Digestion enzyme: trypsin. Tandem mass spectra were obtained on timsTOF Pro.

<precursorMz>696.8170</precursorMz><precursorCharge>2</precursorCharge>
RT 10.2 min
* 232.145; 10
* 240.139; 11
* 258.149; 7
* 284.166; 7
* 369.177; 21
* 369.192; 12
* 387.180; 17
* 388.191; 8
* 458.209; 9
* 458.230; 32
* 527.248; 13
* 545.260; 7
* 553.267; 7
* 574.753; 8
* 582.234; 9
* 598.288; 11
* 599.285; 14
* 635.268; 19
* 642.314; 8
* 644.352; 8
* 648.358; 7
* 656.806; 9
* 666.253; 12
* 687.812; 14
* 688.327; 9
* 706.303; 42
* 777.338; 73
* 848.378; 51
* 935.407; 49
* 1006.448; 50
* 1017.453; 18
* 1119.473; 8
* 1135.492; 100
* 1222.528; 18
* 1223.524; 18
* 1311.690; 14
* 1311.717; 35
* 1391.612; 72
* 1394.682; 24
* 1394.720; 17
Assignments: 635.268 is y5, 706.303 is y6, 777.338 is y7, 848.378 is y8, 935.407 is y9, 1006.448 is y10, 1135.492 is y11, 1222.528 is y12, 258.149 is b2, 458.230 is b4, 545.260 is b5, 240.139 is b2-H2O, 369.177 is b3-H2O, 527.248 is b5-H2O, 598.288 is b6-H2O, 687.812 is p-H2O²⁺, 1223.524 is y12 isotope
ID: (cam)-LSEASAAADESER
ID confidence: 80%